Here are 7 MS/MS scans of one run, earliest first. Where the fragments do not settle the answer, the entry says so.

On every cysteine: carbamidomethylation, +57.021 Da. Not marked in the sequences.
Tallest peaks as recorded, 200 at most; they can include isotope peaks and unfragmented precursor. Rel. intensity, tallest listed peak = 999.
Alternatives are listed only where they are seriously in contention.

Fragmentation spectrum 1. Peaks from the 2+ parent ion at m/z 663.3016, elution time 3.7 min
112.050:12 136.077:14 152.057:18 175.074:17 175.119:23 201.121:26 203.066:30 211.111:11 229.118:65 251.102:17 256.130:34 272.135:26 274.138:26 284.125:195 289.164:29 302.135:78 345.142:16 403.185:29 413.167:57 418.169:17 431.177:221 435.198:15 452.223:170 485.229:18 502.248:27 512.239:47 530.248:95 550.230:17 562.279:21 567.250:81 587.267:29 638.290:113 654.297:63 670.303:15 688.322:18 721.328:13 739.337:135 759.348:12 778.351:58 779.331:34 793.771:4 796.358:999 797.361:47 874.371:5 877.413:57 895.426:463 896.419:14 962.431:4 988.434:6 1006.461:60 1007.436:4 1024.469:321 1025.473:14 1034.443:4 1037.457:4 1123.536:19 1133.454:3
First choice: DSVEVGTADYNR [secure, 99%]
Explained intensity: 95% | Neutral mass: 1324.589 Da
Peaks accounted for:
  175.119 y1
  289.164 y2
  452.223 y3
  567.250 y4
  638.290 y5
  739.337 y6
  796.358 y7
  895.426 y8
  1024.469 y9
  1123.536 y10
  203.066 b2
  302.135 b3
  431.177 b4
  530.248 b5
  587.267 b6
  688.322 b7
  759.348 b8
  874.371 b9
  272.135 y2-17
  435.198 y3-17
  550.230 y4-17
  721.328 y6-18
  778.351 y7-18
  779.331 y7-17
  877.413 y8-18
  1006.461 y9-18
  1007.436 y9-17
  284.125 b3-18
  413.167 b4-18
  512.239 b5-18
  670.303 b7-18
  175.074 a2
  274.138 a3
  403.185 a4
  502.248 a5
  654.297 p-18(2+)
  201.121 internal VE-28
  229.118 internal VE
  345.142 internal GTAD
  136.077 immonium Y
  797.361 y7 13C
  1025.473 y9 13C

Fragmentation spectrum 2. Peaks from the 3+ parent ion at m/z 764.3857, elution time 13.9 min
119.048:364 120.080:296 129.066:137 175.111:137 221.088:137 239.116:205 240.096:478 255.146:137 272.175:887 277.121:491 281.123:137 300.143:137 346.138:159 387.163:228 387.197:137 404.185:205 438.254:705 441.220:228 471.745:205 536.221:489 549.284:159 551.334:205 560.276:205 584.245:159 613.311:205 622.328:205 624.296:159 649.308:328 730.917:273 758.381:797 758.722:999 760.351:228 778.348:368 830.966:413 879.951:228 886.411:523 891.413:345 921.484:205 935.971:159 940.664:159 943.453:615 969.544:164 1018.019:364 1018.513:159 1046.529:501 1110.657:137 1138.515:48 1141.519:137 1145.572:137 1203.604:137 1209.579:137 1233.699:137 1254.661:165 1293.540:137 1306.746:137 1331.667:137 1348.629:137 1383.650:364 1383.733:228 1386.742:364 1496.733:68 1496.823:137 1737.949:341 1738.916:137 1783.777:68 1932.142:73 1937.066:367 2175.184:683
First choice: QQFESIARPTLEIEIPS[Phospho]PR [secure, 99%]
Explained intensity: 58% | Neutral mass: 2290.135 Da
Peaks accounted for:
  272.175 y2
  536.221 y4
  649.308 y5
  778.348 y6
  1331.667 y11
  879.951 y15(2+)
  1018.019 y17(2+)
  404.185 b3
  255.146 y2-17
  438.254 y4-98
  551.334 y5-98
  760.351 y6-18
  1233.699 y11-98
  730.917 y13-98(2+)
  830.966 y15-98(2+)
  935.971 y16-17(2+)
  1937.066 y17-98
  239.116 b2-18
  240.096 b2-17
  387.163 b3-17
  943.453 b8-17
  471.745 b8-18(2+)
  1254.661 b11-17
  1737.949 b15-18
  1738.916 b15-17
  758.381 p-18(3+)
  277.121 internal FE
  120.080 immonium F
  758.722 p-18(3+) 13C
  1018.513 y17(2+) 13C

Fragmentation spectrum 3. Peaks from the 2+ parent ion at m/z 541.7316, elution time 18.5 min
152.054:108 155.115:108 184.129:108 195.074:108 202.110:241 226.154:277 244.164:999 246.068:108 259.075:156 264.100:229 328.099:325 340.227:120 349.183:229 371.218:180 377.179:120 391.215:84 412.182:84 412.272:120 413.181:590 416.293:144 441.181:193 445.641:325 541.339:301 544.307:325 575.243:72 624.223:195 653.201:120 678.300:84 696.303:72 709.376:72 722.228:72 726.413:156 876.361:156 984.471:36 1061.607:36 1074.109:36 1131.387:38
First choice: [Gln->pyro-Glu]-QM[Oxidation]S[Phospho]INSVPK [secure, 99%]
Explained intensity: 39% | Neutral mass: 1081.449 Da
Peaks accounted for:
  244.164 y2
  544.307 y5
  259.075 b2
  653.201 b5
  226.154 y2-18
  726.413 y7-98
  328.099 b3-98
  441.181 b4-98
  722.228 b6-18

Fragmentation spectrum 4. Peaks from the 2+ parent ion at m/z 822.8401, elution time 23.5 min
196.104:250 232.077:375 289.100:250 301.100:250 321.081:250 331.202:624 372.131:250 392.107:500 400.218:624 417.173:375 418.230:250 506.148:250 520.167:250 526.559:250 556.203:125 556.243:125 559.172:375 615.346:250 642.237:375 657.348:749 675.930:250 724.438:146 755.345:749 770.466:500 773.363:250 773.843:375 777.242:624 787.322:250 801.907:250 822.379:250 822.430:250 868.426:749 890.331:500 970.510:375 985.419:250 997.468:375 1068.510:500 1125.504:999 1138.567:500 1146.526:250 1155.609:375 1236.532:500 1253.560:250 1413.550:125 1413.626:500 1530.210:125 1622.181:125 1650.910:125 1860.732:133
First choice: ACCQGAEILS[Phospho]GSPSK [favoured, 65%]; ACCQGAEILSGS[Phospho]PSK [outside chance, 35%]
The site of the modification is ambiguous.
Neutral mass: 1643.666 Da
Peaks accounted for (best match):
  331.202 y3
  418.230 y4
  642.237 y6
  755.345 y7
  868.426 y8
  997.468 y9
  1068.510 y10
  1125.504 y11
  1253.560 y12
  1413.626 y13
  787.322 y14(2+)
  232.077 b2
  392.107 b3
  520.167 b4
  400.218 y4-18
  657.348 y7-98
  970.510 y10-98
  1155.609 y12-98
  1236.532 y12-17
  559.172 b5-18
  985.419 b9-18
  773.843 p-98(2+)
  289.100 internal CQ

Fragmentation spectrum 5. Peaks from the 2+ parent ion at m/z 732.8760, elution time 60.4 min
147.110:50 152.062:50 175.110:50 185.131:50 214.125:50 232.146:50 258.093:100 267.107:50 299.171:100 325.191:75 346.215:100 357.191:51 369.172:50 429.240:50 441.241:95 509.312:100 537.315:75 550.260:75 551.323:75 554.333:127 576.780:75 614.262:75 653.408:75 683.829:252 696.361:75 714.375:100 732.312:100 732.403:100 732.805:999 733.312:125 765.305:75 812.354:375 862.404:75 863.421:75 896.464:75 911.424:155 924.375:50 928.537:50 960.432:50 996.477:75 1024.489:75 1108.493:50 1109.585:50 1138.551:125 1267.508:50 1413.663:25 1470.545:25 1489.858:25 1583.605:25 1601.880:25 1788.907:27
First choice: AAALNIVPTST[Phospho]GAAK [uncertain, 45%]; AAALNIVPTS[Phospho]TGAAK [outside chance, 30%]; AAALNIVPT[Phospho]STGAAK [outside chance, 20%]
The site of the modification is ambiguous.
Neutral mass: 1463.737 Da
Peaks accounted for (best match):
  147.110 y1
  346.215 y4
  614.262 y6
  812.354 y8
  911.424 y9
  1024.489 y10
  1138.551 y11
  441.241 b5
  554.333 b6
  653.408 b7
  429.240 y5-98
  714.375 y8-98
  299.171 internal ALN

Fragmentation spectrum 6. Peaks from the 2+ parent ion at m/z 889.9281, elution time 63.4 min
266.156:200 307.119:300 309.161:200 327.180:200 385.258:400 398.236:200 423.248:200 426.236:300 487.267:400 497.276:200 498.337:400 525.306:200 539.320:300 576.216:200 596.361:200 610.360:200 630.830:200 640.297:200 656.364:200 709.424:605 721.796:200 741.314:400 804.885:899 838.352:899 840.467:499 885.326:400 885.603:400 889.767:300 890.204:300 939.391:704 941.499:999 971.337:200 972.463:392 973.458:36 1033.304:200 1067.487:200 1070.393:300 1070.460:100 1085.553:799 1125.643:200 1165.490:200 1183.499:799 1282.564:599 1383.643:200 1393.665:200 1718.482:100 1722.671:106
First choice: VAPTQVLMTPSS[Phospho]PQSR [favoured, 70%]; VAPTQVLMTPS[Phospho]SPQSR [outside chance, 20%]
The site of the modification is ambiguous.
Neutral mass: 1777.842 Da
Peaks accounted for (best match):
  487.267 y4
  838.352 y7
  939.391 y8
  1183.499 y10
  1282.564 y11
  804.885 y14(2+)
  497.276 b5
  709.424 b7
  840.467 b8
  941.499 b9
  972.463 y9-98
  1085.553 y10-98
  1165.490 y10-18
  426.236 internal PTQV
  539.320 internal PTQVL
  973.458 y9-98 13C

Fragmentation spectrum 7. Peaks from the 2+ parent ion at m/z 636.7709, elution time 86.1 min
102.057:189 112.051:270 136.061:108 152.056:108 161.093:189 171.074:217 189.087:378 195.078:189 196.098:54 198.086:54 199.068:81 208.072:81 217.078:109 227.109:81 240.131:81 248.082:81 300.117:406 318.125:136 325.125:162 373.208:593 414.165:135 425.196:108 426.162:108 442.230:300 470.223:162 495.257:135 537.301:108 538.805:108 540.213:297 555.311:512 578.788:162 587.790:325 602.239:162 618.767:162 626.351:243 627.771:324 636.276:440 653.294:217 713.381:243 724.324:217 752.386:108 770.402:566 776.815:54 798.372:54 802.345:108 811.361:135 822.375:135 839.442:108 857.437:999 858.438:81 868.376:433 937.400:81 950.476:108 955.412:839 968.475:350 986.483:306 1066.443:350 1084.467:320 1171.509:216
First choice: TSESGSALS[Phospho]PEK [secure, 99%]
Explained intensity: 69% | Neutral mass: 1271.527 Da
Peaks accounted for:
  373.208 y3
  540.213 y4
  653.294 y5
  724.324 y6
  811.361 y7
  868.376 y8
  955.412 y9
  1084.467 y10
  1171.509 y11
  189.087 b2
  318.125 b3
  442.230 y4-98
  555.311 y5-98
  626.351 y6-98
  713.381 y7-98
  770.402 y8-98
  857.437 y9-98
  937.400 y9-18
  986.483 y10-98
  1066.443 y10-18
  171.074 b2-18
  300.117 b3-18
  602.239 b7-18
  802.345 b9-98
  161.093 a2
  587.790 p-98(2+)
  627.771 p-18(2+)
  858.438 y9-98 13C

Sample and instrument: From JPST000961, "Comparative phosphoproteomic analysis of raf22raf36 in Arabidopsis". Biological source: Arabidopsis thaliana. The study examines how the Raf-like kinases Raf36 and Raf22, which act downstream of SnRK2 kinases, shape abscisic acid (ABA) signalling in Arabidopsis. Phosphoproteomes of wild-type and raf22raf36-1 double mutant plants were compared to find proteins phosphorylated downstream of these kinases. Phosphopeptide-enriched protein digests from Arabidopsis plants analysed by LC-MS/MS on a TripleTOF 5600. Proteolysis: trypsin. Instrument: TripleTOF 5600.